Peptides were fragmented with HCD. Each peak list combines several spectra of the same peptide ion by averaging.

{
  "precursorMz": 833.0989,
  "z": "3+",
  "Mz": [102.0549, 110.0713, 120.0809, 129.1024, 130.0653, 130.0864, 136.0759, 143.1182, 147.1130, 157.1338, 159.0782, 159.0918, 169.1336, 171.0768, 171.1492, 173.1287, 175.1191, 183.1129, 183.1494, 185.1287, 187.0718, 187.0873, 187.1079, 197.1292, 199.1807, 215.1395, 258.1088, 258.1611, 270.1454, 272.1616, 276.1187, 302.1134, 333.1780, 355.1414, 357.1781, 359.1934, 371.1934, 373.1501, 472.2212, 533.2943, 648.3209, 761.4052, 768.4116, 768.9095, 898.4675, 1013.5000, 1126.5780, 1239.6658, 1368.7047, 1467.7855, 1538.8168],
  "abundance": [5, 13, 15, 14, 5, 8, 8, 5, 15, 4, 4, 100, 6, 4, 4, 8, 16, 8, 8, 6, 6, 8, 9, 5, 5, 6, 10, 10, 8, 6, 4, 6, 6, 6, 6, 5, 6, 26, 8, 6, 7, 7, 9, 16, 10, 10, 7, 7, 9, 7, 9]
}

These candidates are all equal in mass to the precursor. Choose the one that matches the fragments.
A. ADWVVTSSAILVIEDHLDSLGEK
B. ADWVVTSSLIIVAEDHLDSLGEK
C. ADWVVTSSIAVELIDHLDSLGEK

Candidate C.

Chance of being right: 0.99
Identified fragments:
159.0918: imm. W
373.1501: b3
147.1130: y1
129.1024: y1-H2O
110.0713: imm. H
898.4675: y8
1013.5000: y9
258.1088: int(TSS-H2O)
1368.7047: y12
1538.8168: y14
472.2212: b4
130.0864: y1-NH3
761.4052: y7
648.3209: y6
1126.5780: y10
1467.7855: y13
1239.6658: y11
185.1287: int(IA)
333.1780: y3
302.1134: int(DW)
533.2943: y5
355.1414: b3-H2O
272.1616: int(SIA)
187.0718: b2
359.1934: int(SSIA)
102.0549: imm. E
157.1338: int(IA-CO)
276.1187: int(TSS)
159.0782: a2